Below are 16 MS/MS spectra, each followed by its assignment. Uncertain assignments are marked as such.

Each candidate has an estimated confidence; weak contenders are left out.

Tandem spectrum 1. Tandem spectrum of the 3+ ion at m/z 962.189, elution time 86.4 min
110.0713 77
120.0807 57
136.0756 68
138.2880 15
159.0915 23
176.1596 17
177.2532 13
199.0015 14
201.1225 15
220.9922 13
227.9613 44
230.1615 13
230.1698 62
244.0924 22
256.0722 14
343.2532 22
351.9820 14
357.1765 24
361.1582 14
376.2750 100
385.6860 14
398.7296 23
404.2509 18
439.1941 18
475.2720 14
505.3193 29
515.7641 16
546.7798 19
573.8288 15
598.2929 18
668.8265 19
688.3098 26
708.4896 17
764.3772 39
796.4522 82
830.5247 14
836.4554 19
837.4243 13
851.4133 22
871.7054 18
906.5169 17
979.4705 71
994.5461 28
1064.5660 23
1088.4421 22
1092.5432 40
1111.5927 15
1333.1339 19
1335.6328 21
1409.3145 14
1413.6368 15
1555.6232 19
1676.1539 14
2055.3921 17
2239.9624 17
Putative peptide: (+229.16)-QFSGDSQIQDLIDVIPTPGHEK(+229.16) as its M+2 isotope (90%)
Ion assignments:
ion	m/z
y1	376.2750
y2	505.3193
y5	796.4522
y5++	398.7296
y7	994.5461
b5	764.3772
b6	851.4133
b7	979.4705
b8	1092.5432
b10	1335.6328
int(QD)	244.0924
int(IQD)	357.1765
imm. H	110.0713
imm. F	120.0807
tag ion	230.1698

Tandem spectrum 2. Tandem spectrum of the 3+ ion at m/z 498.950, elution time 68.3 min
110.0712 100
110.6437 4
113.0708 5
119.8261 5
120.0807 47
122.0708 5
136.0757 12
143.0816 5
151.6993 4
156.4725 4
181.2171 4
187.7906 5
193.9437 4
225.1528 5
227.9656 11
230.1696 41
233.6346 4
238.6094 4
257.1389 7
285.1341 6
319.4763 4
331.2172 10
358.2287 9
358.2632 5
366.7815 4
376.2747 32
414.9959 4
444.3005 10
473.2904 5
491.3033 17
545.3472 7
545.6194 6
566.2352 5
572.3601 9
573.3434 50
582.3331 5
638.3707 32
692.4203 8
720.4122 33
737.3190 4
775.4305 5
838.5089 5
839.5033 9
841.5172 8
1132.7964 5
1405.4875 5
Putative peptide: (+229.16)-TLEFHFDK(+229.16) (99%)
Ion assignments:
ion	m/z
y1	376.2747
y2	491.3033
y3	638.3707
y4	775.4305
b1	331.2172
b2	444.3005
b3	573.3434
b4	720.4122
y1-H2O	358.2632
y2-H2O	473.2904
a3	545.3472
a4	692.4203
int(FH-CO)	257.1389
int(FH)	285.1341
imm. H	110.0712
imm. F	120.0807
tag ion	230.1696

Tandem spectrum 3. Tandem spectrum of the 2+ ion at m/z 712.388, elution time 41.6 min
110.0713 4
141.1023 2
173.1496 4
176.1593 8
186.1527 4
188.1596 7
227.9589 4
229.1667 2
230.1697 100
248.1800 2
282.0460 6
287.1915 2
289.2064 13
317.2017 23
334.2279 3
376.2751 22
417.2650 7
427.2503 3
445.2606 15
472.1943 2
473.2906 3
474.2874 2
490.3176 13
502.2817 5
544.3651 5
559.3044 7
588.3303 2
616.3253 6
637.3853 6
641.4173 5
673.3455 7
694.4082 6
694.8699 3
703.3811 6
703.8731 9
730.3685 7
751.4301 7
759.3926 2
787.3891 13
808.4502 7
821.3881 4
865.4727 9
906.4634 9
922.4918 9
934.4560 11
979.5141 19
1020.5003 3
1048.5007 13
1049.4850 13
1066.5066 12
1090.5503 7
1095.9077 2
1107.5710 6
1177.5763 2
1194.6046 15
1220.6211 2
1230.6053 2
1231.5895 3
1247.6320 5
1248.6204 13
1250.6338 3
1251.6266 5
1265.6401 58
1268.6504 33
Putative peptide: (+229.16)-SQGGGGGGFNK(+229.16) (99%)
Ion assignments:
ion	m/z
y1	376.2751
y2	490.3176
y3	637.3853
y4	694.4082
y5	751.4301
y6	808.4502
y7	865.4727
y8	922.4918
y9	979.5141
y10	1107.5710
b1	317.2017
b2	445.2606
b3	502.2817
b4	559.3044
b5	616.3253
b6	673.3455
b7	730.3685
b8	787.3891
b9	934.4560
b10	1048.5007
y2-NH3	473.2906
y10-NH3	1090.5503
b2-H2O	427.2503
a1	289.2064
a2	417.2650
a3	474.2874
a5	588.3303
a8	759.3926
a9	906.4634
a10	1020.5003
parent-H2O++	703.3811
parent-NH3++	703.8731
tag ion	230.1697

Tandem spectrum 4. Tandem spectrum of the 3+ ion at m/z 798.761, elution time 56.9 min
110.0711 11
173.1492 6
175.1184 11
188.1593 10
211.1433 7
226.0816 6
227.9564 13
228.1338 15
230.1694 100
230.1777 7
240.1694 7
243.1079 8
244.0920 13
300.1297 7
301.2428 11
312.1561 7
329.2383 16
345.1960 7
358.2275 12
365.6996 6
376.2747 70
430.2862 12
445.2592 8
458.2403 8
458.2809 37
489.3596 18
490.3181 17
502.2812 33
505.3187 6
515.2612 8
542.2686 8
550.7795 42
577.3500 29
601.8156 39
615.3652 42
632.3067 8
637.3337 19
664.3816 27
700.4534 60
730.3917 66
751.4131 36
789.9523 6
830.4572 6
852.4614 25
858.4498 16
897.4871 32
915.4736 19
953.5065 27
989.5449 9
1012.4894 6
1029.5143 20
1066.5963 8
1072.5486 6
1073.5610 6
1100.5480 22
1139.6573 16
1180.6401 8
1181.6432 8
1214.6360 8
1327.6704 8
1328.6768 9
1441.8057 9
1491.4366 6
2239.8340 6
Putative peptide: (+229.16)-QSGLDQGNALNLTTSSSNK(+229.16) as its M+1 isotope (99%)
Ion assignments:
ion	m/z
y1	376.2747
y2	490.3181
y3	577.3500
y4	664.3816
y5	751.4131
y6	852.4614
y7	953.5065
y8	1066.5963
y9	1180.6401
b1	358.2275
b2	445.2592
b3	502.2812
b4	615.3652
b5	730.3917
b6	858.4498
b7	915.4736
b8	1029.5143
b9	1100.5480
b11	1327.6704
b8-NH3	1012.4894
a6	830.4572
int(LN)	228.1338
int(GNA)	243.1079
int(DQ)	244.0920
int(QGN)	300.1297
tag ion	230.1694
y9 M+1	1181.6432
b11 M+1	1328.6768

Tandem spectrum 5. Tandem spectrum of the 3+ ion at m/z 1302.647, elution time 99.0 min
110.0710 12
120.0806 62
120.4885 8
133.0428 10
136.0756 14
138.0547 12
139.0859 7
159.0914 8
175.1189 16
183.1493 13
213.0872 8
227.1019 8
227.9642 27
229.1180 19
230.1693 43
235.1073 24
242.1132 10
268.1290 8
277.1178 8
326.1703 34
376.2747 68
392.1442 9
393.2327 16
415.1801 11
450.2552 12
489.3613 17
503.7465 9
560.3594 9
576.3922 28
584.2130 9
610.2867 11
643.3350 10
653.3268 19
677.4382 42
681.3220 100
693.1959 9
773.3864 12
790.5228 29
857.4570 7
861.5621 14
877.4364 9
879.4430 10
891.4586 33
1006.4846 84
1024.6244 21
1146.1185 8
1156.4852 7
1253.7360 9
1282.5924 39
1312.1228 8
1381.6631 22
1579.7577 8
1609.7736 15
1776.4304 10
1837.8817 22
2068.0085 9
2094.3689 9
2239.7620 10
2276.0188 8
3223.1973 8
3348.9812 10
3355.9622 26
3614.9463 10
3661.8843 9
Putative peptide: (+229.16)-YC(+57.02)GAPIDFEVIDIDPSTEGNDDLDYAITSIK(+229.16) as its M+1 isotope (98%)
Ion assignments:
ion	m/z
y1	376.2747
y2	489.3613
y3	576.3922
y4	677.4382
y5	790.5228
y6	861.5621
y7	1024.6244
y17	2068.0085
b1	393.2327
b3	610.2867
b4	681.3220
b6	891.4586
b7	1006.4846
b9	1282.5924
b10	1381.6631
b12	1609.7736
b14	1837.8817
a4	653.3268
int(DP)	213.0872
int(ID)	229.1180
int(YA)	235.1073
int(FE)	277.1178
int(PID)	326.1703
int(DFE)	392.1442
int(PSTE)	415.1801
imm. F	120.0806
imm. C(cam)	133.0428
imm. Y	136.0756
tag ion	230.1693

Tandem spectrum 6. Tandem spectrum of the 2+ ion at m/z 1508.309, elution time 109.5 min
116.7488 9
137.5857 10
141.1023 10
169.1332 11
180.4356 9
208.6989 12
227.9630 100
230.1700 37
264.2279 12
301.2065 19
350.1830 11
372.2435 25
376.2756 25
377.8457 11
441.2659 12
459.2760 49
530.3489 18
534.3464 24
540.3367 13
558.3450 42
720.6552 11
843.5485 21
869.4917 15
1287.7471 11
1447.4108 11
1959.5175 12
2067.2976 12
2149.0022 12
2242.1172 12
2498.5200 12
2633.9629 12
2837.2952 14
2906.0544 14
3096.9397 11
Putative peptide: (+229.16)-AASVPVDFEC(+57.02)YFLSEINPVLSAK(+229.16) as its M+1 isotope (85%) or (+229.16)-AASVPVDFEC(+57.02)YFLSEIN(+0.98)PVLSAK(+229.16) (5%)
The 1 Da shift has two readings: isotope or deamidation.
Ion assignments, taking the likeliest candidate:
ion	m/z
y1	376.2756
y3	534.3464
y6	843.5485
b1	301.2065
b2	372.2435
b3	459.2760
b4	558.3450
b7	869.4917
b3-H2O	441.2659
b4-H2O	540.3367
a4	530.3489
tag ion	230.1700

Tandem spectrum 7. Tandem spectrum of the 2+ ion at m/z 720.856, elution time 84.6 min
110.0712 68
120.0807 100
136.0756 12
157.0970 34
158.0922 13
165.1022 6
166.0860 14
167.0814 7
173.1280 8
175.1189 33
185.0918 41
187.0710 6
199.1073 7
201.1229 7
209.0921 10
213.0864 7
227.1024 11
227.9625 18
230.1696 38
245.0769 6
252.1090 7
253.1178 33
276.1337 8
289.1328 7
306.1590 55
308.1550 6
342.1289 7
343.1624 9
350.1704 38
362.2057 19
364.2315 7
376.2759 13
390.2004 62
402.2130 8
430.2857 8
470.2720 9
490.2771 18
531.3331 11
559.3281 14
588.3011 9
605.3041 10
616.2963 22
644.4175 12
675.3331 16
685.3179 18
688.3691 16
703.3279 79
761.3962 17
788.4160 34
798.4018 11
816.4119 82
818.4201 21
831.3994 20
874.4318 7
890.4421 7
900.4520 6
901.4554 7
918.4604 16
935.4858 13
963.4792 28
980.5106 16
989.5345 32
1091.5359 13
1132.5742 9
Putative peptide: (+229.16)-C(+57.02)PESLFQPSF (99%)
Ion assignments:
ion	m/z
y1	166.0860
y2	253.1178
y3	350.1704
b1	390.2004
b3	616.2963
b4	703.3279
b5	816.4119
b6	963.4792
b7	1091.5359
b4-H2O	685.3179
b5-H2O	798.4018
a1	362.2057
a3	588.3011
a4	675.3331
a5	788.4160
a6	935.4858
int(PS-CO)	157.0970
int(PS-H2O)	167.0814
int(SL-CO)	173.1280
int(PS)	185.0918
int(PE-CO)	199.1073
int(SL)	201.1229
int(PE-H2O)	209.0921
int(PE)	227.1024
int(FQ)	276.1337
imm. F	120.0807
tag ion	230.1696

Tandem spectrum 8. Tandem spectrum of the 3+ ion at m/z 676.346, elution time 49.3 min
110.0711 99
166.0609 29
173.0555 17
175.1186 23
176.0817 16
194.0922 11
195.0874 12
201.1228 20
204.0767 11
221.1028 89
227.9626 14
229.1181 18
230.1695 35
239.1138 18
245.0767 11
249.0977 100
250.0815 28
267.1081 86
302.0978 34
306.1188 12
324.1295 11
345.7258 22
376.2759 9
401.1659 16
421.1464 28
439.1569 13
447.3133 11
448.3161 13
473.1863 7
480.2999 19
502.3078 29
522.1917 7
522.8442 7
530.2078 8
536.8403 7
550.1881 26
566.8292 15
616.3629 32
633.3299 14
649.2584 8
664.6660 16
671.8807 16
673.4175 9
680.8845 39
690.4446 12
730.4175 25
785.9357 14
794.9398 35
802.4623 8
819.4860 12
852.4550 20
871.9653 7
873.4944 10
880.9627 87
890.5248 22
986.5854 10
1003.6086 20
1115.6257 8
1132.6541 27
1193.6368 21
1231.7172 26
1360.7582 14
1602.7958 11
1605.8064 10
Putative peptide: EHGDEVEVELAETGK(+229.16)R (99%)
Ion assignments:
ion	m/z
y1	175.1186
y4	690.4446
y4++	345.7258
y5	819.4860
y6	890.5248
y7	1003.6086
y7++	502.3078
y8	1132.6541
y8++	566.8292
y9	1231.7172
y9++	616.3629
y10	1360.7582
y10++	680.8845
y11++	730.4175
y12++	794.9398
y13++	852.4550
y14++	880.9627
y15+++	633.3299
b2	267.1081
b3	324.1295
b4	439.1569
y4-NH3	673.4175
y5-NH3	802.4623
y6-NH3	873.4944
y7-NH3	986.5854
y8-NH3	1115.6257
y10-H2O++	671.8807
y12-H2O++	785.9357
y14-H2O++	871.9653
b2-H2O	249.0977
b3-H2O	306.1188
b4-H2O	421.1464
b5-H2O	550.1881
b6-H2O	649.2584
a2	239.1138
int(GD)	173.0555
int(HG)	195.0874
int(EV-CO)	201.1228
int(EV)	229.1181
int(DE)	245.0767
int(GDE)	302.0978
int(GDEV)	401.1659
int(DEVE)	473.1863
imm. H	110.0711
tag ion	230.1695

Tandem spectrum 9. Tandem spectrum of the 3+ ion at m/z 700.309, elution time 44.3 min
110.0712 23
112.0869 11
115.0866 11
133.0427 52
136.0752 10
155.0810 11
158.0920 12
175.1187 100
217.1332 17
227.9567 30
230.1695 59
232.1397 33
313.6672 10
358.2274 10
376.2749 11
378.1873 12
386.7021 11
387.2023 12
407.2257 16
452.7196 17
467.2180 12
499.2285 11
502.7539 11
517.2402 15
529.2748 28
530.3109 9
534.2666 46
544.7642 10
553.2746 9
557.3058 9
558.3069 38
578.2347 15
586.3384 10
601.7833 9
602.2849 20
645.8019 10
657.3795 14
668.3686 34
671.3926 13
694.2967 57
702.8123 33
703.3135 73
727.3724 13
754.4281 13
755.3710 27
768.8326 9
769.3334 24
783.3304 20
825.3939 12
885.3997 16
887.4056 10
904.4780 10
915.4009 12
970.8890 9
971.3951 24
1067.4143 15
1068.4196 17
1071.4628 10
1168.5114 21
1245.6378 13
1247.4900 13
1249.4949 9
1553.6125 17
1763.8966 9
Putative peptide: (+229.16)-C(+57.02)RPEC(+57.02)VGNSDC(+57.02)PFDR as its M+1 isotope (99%)
Ion assignments:
ion	m/z
y1	175.1187
y4	534.2666
y5	694.2967
y9	1067.4143
b4++	386.7021
b7++	544.7642
b8++	601.7833
b10++	702.8123
y1-NH3	158.0920
y4-NH3	517.2402
b2-NH3	529.2748
b3-NH3++	313.6672
b4-NH3	755.3710
b4-NH3++	378.1873
b5-NH3	915.4009
imm. R-NH3	112.0869
imm. C(cam)	133.0427
tag ion	230.1695
b4++ M+1	387.2023
b8++ M+1	602.2849
b10++ M+1	703.3135
y9 M+1	1068.4196

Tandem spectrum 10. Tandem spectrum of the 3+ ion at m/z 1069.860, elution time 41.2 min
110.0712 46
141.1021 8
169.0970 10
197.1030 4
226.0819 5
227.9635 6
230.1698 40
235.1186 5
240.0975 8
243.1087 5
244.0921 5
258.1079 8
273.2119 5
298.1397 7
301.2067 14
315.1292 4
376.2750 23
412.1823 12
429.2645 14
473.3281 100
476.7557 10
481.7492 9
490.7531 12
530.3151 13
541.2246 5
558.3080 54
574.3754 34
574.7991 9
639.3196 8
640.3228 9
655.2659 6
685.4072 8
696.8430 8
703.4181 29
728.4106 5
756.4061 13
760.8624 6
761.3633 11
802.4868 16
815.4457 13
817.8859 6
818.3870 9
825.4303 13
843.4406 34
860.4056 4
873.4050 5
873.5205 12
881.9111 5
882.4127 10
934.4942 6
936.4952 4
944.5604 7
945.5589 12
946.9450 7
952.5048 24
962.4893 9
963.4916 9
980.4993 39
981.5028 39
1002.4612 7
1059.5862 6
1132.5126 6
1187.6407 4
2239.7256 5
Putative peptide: (+229.16)-AQEPTSHPAENENQQEQDAAVETPK(+229.16) as its M+1 isotope (98%)
Ion assignments:
ion	m/z
y1	376.2750
y2	473.3281
y3	574.3754
y4	703.4181
y5	802.4868
y6	873.5205
y7	944.5604
y8	1059.5862
y9	1187.6407
b1	301.2067
b2	429.2645
b3	558.3080
b5	756.4061
b6	843.4406
b7	980.4993
b7++	490.7531
b9++	574.7991
b10++	639.3196
b12++	760.8624
b13++	817.8859
b14++	881.9111
y4-H2O	685.4072
b6-H2O	825.4303
b7-H2O	962.4893
b7-H2O++	481.7492
b14-NH3++	873.4050
a1	273.2119
a3	530.3151
a5	728.4106
a6	815.4457
a7	952.5048
int(PA-CO)	141.1021
int(PA)	169.0970
int(EN-H2O)	226.0819
int(HP)	235.1186
int(QE-H2O)	240.0975
int(NQ)	243.1087
int(EN)	244.0921
int(QE)	258.1079
int(PAE)	298.1397
int(AEN)	315.1292
int(PAEN)	412.1823
int(PAENE)	541.2246
int(PAENEN)	655.2659
imm. H	110.0712
tag ion	230.1698
b12++ M+1	761.3633
b13++ M+1	818.3870
b14++ M+1	882.4127
y7 M+1	945.5589
b7-H2O M+1	963.4916
b7 M+1	981.5028

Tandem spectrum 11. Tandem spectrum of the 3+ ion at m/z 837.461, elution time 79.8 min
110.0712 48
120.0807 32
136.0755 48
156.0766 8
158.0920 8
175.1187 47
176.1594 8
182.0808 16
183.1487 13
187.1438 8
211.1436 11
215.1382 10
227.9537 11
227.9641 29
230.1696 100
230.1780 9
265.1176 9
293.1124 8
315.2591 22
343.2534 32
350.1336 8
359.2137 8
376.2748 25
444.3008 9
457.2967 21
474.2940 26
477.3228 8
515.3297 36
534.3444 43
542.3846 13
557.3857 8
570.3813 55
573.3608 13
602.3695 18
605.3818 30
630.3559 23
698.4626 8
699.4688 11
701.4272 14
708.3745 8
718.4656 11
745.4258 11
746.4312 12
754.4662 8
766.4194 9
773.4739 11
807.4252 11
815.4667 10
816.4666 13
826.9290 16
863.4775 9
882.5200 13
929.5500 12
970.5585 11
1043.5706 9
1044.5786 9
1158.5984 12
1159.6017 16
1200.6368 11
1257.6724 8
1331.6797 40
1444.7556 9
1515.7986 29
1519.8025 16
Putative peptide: (+229.16)-INIPSQSDESEFITIAGTK(+229.16) as its M+2 isotope (99%)
Ion assignments:
ion	m/z
y1	376.2748
y2	477.3228
y3	534.3444
y4	605.3818
y5	718.4656
b1	343.2534
b2	457.2967
b3	570.3813
b5	754.4662
b6	882.5200
a1	315.2591
a3	542.3846
imm. F	120.0807
tag ion	230.1696

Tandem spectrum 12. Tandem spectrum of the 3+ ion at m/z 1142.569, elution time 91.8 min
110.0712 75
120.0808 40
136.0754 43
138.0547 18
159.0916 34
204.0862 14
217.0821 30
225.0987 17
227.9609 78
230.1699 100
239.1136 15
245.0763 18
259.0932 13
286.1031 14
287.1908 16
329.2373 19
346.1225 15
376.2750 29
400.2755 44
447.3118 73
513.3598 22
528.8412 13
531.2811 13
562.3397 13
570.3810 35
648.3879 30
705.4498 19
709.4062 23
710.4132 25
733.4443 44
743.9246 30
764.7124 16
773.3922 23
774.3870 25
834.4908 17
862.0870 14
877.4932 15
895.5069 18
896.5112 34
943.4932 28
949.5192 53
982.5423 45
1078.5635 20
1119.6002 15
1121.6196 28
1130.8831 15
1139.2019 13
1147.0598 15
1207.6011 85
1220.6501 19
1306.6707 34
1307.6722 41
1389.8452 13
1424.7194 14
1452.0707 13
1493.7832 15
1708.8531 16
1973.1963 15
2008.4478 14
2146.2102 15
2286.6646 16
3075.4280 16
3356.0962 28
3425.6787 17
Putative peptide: (+229.16)-GILGYTDEEVVSTDFFSDTHSSVFDAK(+229.16) as its M+1 isotope (99%)
Ion assignments:
ion	m/z
y1	376.2750
y2	447.3118
y3	562.3397
y4	709.4062
y6	895.5069
y7	982.5423
y8	1119.6002
y9	1220.6501
b1	287.1908
b2	400.2755
b3	513.3598
b4	570.3810
b5	733.4443
b6	834.4908
b7	949.5192
b8	1078.5635
b9	1207.6011
b10	1306.6707
b14	1708.8531
y6-H2O	877.4932
a5	705.4498
int(TD)	217.0821
int(HS)	225.0987
int(TH)	239.1136
int(DE)	245.0763
int(EE)	259.0932
int(TDE)	346.1225
imm. H	110.0712
imm. F	120.0808
imm. Y	136.0754
tag ion	230.1699
y4 M+1	710.4132
y6 M+1	896.5112
b10 M+1	1307.6722

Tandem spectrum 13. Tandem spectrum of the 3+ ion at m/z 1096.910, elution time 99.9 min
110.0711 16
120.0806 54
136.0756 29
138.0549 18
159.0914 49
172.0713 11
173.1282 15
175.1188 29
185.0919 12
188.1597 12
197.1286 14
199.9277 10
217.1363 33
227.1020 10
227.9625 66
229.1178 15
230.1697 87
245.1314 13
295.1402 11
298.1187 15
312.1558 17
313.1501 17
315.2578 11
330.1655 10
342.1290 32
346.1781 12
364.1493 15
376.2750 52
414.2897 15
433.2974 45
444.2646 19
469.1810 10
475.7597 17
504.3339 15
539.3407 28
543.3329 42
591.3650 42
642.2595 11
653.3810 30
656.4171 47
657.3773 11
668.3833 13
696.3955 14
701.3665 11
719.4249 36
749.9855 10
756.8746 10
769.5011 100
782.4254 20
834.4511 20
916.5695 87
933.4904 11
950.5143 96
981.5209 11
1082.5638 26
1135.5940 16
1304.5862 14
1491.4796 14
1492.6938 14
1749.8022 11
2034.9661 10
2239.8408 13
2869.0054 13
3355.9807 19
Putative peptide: (+229.16)-AIEILFPSQYVDQTELETFDGASAGK(+229.16) as its M+1 isotope (98%)
Ion assignments:
ion	m/z
y1	376.2750
y2	433.2974
y3	504.3339
y4	591.3650
y6	719.4249
y7	834.4511
y8	981.5209
y9	1082.5638
b2	414.2897
b3	543.3329
b4	656.4171
b5	769.5011
b6	916.5695
int(PSQ-H2O)	295.1402
int(PSQ)	313.1501
int(TFD)	364.1493
imm. F	120.0806
imm. Y	136.0756
tag ion	230.1697

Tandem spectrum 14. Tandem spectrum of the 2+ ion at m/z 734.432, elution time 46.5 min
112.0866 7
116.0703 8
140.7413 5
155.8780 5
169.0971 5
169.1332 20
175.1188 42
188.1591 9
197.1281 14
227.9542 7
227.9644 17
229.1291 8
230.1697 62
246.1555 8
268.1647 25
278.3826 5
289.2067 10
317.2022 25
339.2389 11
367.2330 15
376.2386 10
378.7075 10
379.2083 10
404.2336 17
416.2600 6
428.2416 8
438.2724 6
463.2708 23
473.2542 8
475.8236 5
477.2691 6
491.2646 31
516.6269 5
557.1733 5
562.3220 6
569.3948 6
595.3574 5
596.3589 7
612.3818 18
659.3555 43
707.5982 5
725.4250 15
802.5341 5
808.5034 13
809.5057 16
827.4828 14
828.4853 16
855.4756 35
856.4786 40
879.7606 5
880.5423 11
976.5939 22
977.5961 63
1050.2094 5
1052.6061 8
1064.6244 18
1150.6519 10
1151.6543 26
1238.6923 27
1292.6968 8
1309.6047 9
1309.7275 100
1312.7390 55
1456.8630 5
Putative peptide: (+229.16)-SSSPAPVPVAVAR as its M+1 isotope (99%)
Ion assignments:
ion	m/z
y1	175.1188
y2	246.1555
y4	416.2600
y6	612.3818
y8	808.5034
y10	976.5939
y12	1150.6519
b1	317.2022
b2	404.2336
b3	491.2646
b5	659.3555
b7	855.4756
y2-NH3	229.1291
y6-NH3	595.3574
b3-H2O	473.2542
a1	289.2067
a2	376.2386
a3	463.2708
a7	827.4828
int(APV)	268.1647
int(VPVA)	367.2330
int(PVAVA)	438.2724
imm. R-NH3	112.0866
tag ion	230.1697
y6-NH3 M+1	596.3589
y8 M+1	809.5057
a7 M+1	828.4853
b7 M+1	856.4786
y10 M+1	977.5961
y12 M+1	1151.6543

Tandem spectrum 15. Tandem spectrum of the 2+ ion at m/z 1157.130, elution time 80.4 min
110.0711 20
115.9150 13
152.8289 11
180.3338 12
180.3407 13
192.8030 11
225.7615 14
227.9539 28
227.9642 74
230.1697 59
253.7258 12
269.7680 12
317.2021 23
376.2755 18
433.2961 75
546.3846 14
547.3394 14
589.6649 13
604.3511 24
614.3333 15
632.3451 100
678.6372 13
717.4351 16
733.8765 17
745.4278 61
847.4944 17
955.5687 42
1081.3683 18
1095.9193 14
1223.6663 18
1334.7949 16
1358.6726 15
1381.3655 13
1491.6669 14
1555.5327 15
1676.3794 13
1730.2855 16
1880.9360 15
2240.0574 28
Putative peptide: (+229.16)-SVSELPIMHQDWLN(+0.98)GK(+229.16) (70%) or (+229.16)-SVSELPIMHQDWLNGK(+229.16) as its M+1 isotope (20%)
The 1 Da shift has two readings: isotope or deamidation.
Ion assignments, taking the likeliest candidate:
ion	m/z
y1	376.2755
y2	433.2961
y5	847.4944
y9	1358.6726
b1	317.2021
b4	632.3451
b5	745.4278
b7	955.5687
b9	1223.6663
b11++	733.8765
b14	1880.9360
b4-H2O	614.3333
a4	604.3511
a5	717.4351
imm. H	110.0711
tag ion	230.1697

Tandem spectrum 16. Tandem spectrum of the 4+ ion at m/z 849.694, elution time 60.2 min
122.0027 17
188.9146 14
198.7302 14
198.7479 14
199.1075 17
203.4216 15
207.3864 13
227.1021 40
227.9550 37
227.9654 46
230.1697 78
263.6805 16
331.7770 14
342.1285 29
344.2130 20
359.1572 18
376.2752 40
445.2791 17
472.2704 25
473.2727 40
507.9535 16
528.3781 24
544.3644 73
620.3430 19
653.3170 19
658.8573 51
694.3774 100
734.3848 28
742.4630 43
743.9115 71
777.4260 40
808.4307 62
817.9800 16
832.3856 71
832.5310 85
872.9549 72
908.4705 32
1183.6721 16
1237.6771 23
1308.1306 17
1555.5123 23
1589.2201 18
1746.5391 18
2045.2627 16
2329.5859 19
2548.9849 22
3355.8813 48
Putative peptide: (+229.16)-QK(+229.16)DEEVEAVEEAAAPEPEDQPTPAK(+229.16) as its M+1 isotope (90%)
Ion assignments:
ion	m/z
y1	376.2752
y3	544.3644
y5	742.4630
b7++	658.8573
b8++	694.3774
b9++	743.9115
b10++	808.4307
b11++	872.9549
b12++	908.4705
int(PED)	342.1285
tag ion	230.1697

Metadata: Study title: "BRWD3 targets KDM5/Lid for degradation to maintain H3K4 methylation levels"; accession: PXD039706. The biological material was derived from Drosophila melanogaster. Conditions of this sample: material: embryos; time: 18-24 h after egg laying; extract: anti-HA immunoprecipitation; mixed conditions: BRWD3-HA IP and Oregon-R control IP, 3 replicates each. The protein sample was treated with trypsin for digestion. MS instrument: Orbitrap Fusion | fragmentation: HCD.